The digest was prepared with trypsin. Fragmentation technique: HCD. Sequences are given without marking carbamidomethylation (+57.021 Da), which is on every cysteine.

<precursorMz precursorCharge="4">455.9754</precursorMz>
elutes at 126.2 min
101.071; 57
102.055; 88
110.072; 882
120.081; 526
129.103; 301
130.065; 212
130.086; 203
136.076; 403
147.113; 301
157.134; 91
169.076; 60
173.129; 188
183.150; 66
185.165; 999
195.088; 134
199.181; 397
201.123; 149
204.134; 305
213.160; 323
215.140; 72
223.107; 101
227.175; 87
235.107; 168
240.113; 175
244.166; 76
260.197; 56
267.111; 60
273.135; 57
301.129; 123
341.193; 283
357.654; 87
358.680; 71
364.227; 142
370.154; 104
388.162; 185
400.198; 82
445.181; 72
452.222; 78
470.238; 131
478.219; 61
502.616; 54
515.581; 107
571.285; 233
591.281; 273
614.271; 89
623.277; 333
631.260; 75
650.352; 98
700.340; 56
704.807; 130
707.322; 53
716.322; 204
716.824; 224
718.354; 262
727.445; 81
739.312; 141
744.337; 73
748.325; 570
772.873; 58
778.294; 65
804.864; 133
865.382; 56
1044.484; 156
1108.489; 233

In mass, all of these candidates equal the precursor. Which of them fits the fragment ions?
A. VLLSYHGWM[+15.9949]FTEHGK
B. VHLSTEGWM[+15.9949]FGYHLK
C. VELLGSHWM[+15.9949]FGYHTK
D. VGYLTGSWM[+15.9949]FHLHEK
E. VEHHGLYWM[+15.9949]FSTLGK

Answer: A (VLLSYHGWM[+15.9949]FTEHGK).

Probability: 0.99
Peak annotations: 102.06 is Imm-E, 110.07 is Imm-H, 120.08 is Imm-F, 129.10 is y1-18, 130.09 is y1-17, 136.08 is Imm-Y, 147.11 is y1, 173.13 is internal LS-28, 185.17 is a2, 195.09 is internal HG, 199.18 is internal LL-28, 201.12 is internal LS, 204.13 is y2, 213.16 is b2, 227.18 is internal LL, 267.11 is internal EH, 273.14 is internal YH-28, 301.13 is internal YH, 341.19 is y3, 370.15 is internal SYH-18, 388.16 is internal SYH, 445.18 is internal SYHG, 452.22 is y4-18, 470.24 is y4, 571.29 is y5, 591.28 is y10-64^2, 614.27 is y10-18^2, 623.28 is y10^2, 700.34 is y6-18, 704.81 is y11^2, 716.32 is y12-64^2, 716.82 is y12-64^2 iso1, 718.35 is y6, 739.31 is y12-18^2, 748.33 is y12^2, 772.87 is y13-64^2, 804.86 is y13^2, 865.38 is y7, 1044.48 is y9-64, 1108.49 is y9